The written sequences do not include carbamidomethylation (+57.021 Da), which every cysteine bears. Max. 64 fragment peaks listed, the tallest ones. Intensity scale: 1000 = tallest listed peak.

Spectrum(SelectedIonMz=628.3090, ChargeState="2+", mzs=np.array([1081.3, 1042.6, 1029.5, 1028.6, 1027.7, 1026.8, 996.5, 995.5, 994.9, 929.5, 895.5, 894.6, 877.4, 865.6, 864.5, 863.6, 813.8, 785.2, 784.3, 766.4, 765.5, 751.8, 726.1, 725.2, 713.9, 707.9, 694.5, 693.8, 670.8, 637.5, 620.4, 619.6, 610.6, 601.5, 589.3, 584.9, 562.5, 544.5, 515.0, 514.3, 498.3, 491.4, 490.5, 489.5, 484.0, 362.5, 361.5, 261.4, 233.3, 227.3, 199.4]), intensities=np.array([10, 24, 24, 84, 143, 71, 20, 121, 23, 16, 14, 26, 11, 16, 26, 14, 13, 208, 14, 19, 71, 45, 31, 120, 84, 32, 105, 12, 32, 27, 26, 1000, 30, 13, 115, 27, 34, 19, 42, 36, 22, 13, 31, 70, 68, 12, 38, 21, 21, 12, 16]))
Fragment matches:
233.3: a(2)
261.4: b(2)
361.5: y(2)
498.3: y(8)++
562.5: b(5)
619.6: precursor-H2O++
637.5: y(4)
694.5: y(5)
765.5: y(6)
894.6: y(7)
995.5: y(8)
996.5: y(8) 13C
Interpretation: IFTEAGFEWR - 99%
Modifications: none
Formula: C60H82N14O16
Stretches of unproven order: I1-F2, F7-E8, W9-R10

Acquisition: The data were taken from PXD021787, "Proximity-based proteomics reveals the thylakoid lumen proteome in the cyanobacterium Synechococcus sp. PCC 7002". The study covers Synechococcus sp. and Picosynechococcus sp. PCC 7002. Sample conditions: strain: PCC 7002; material: cells; medium: A+ medium, 37 °C, continuous light; treatment: biotin-phenol 2.5 mM 30 min then H2O2 10 mM 1 min (APEX2 labelling); extract: streptavidin enrichment of biotinylated proteins, on-bead trypsin digest. Digestion enzyme: trypsin. Source instrument: Q Exactive HF-X. Fragment m/z values are accurate only to about 0.5.